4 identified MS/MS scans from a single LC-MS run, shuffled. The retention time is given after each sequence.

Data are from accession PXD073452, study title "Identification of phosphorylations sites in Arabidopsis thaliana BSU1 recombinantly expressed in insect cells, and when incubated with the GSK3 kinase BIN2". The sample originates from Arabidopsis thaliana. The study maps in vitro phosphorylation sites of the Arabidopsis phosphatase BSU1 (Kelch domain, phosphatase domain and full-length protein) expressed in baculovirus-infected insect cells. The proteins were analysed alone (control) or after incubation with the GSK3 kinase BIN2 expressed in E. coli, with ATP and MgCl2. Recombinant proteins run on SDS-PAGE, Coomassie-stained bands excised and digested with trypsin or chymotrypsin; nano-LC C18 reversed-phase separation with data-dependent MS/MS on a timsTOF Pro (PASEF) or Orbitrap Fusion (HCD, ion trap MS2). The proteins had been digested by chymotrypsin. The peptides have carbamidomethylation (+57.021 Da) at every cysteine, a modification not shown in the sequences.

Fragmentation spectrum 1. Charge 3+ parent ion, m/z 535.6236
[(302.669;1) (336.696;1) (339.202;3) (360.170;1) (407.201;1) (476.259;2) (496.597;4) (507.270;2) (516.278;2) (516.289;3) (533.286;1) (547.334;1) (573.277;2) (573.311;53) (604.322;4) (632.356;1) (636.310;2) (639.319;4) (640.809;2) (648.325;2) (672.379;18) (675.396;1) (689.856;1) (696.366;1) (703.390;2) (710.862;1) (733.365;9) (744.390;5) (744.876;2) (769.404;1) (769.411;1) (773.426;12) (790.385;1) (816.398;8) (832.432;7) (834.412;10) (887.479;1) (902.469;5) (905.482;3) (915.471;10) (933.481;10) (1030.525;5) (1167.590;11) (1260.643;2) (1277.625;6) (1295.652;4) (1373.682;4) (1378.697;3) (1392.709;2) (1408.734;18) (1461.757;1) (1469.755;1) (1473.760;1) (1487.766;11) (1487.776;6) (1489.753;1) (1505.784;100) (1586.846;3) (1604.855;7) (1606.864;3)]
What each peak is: y15 (1505.784); y6 (573.311); y7 (672.379); y14 (1408.734); y8 (773.426); y12 (1167.590); b9 (933.481); b9-H2O (915.471); b8 (832.432); prec (1604.855); y15-H2O (1487.776); y13-H2O (1277.625); y15-H2O++ (744.390); y11 (1030.525); y9 (902.469); y13 (1295.652); int(PLQHGA) (604.322); y13-H2O++ (639.319); y5 (516.289); a9 (905.482); int(PLQ) (339.202); b7 (703.390); int(PLQH) (476.259); y15-NH3++ (744.876); y13++ (648.325); int(PLQHG) (533.286); b15 (1473.760); y7++ (336.696); b6 (632.356); a7 (675.396)
Candidate: VPLQHGAETVGNRGGL 99%
RT: 29.1 min

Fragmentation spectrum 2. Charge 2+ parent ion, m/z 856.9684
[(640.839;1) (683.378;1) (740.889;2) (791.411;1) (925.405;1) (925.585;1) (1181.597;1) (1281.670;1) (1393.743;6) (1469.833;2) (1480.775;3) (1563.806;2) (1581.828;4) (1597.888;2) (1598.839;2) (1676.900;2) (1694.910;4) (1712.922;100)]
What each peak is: prec (1712.922); b12 (1393.743); b14 (1581.828); b13 (1480.775); y14 (1597.888); b13++ (740.889); b14-H2O (1563.806); y13 (1469.833); b14++ (791.411); b8 (925.405); b10 (1181.597); b11++ (640.839); y8 (925.585)
Candidate: DQSTQDLHKKVISTL 99%
RT: 32.2 min

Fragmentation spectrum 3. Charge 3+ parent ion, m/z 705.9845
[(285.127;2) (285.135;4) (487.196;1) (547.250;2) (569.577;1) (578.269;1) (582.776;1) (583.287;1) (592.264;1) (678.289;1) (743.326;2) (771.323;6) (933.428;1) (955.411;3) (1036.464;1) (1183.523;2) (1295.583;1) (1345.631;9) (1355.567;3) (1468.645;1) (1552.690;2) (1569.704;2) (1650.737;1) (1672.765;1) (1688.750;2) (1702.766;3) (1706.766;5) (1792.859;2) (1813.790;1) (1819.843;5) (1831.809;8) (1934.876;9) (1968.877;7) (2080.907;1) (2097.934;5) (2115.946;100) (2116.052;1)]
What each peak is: prec (2115.946); b17 (1934.876); y12 (1345.631); y16 (1831.809); y17 (1968.877); b6 (771.323); b15 (1706.766); b16 (1819.843); b2 (285.135); y15 (1702.766); b12 (1355.567); b8 (955.411); a6 (743.326); b10 (1183.523); b15-H2O (1688.750); y4 (547.250); b14 (1569.704); y8 (933.428); b13 (1468.645); b10++ (592.264); b12++ (678.289); int(HEYG) (487.196); b9-H2O (1036.464); y16-H2O (1813.790)
Candidate: FHEYGHPSVEGDITHIDY 99%
RT: 35.8 min

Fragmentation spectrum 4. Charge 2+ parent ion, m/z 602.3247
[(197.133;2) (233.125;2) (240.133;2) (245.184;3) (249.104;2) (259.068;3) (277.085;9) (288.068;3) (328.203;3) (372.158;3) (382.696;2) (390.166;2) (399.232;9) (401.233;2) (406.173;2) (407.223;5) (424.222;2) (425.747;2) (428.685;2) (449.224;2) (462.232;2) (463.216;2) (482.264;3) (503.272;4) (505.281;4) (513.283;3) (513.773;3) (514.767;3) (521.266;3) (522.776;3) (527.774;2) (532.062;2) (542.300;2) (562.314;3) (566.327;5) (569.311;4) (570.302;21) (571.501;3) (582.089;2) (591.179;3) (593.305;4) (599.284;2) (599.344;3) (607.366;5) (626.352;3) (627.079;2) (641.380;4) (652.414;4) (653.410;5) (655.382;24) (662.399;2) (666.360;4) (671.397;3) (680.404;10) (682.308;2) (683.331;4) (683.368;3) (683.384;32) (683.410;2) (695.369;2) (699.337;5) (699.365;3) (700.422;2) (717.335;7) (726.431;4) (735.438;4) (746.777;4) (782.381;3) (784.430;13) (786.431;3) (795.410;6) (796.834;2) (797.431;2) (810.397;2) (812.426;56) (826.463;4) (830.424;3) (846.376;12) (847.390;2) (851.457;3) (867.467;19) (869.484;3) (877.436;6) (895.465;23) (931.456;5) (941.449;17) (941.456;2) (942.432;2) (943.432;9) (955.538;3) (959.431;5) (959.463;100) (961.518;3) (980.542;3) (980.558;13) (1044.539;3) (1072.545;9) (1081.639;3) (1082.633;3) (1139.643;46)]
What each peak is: b8 (959.463); b7 (812.426); b6 (683.384); b8-CH4SO (895.465); b5 (570.302); b8-H2O (941.449); a7 (784.430); b3 (399.232); b9 (1072.545); int(EM[Oxidation]) (277.085); b7-NH3 (795.410); b6-NH3 (666.360); y8 (961.518); y4 (521.266); b4 (513.283); y2 (245.184); b8-NH3 (942.432); b9-H2O++ (527.774)
Candidate: LERNGLEM[Oxidation]IL 99%
RT: 41.9 min